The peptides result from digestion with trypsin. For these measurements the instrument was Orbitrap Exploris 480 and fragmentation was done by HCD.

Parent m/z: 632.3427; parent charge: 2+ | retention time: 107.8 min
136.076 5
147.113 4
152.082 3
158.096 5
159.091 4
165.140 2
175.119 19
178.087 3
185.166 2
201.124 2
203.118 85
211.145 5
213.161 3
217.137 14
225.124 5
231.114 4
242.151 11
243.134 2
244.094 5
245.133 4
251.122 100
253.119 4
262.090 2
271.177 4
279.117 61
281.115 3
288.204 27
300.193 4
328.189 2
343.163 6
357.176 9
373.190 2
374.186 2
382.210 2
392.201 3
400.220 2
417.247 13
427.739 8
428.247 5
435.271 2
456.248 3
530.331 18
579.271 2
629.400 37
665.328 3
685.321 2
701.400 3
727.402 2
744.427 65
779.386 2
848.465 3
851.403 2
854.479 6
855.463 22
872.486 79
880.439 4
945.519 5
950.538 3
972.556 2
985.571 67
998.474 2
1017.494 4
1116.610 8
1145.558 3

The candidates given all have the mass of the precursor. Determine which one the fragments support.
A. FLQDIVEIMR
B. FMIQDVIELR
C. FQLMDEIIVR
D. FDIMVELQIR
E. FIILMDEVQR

FMIQDVIELR, candidate B.

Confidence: almost certain, 99%
Fragment assignments: 175.119 y1 | 185.166 internal VI-CO | 213.161 internal VI | 217.137 internal MI-CO | 225.124 internal IE-H2O | 242.151 internal IQ | 243.134 internal IE | 244.094 internal QD | 245.133 internal MI | 251.122 a2 | 271.177 y2-NH3 | 279.117 b2 | 288.204 y2 | 328.189 internal DVI | 343.163 internal QDV | 357.176 internal IQD | 373.190 internal MIQ | 392.201 b3 | 400.220 y3-NH3 | 417.247 y3 | 427.739 y7-H2O^2+ | 456.248 internal IQDV | 530.331 y4 | 629.400 y5 | 727.402 y6-NH3 | 744.427 y6 | 854.479 y7-H2O | 855.463 y7-NH3 | 872.486 y7 | 985.571 y8 | 1116.610 y9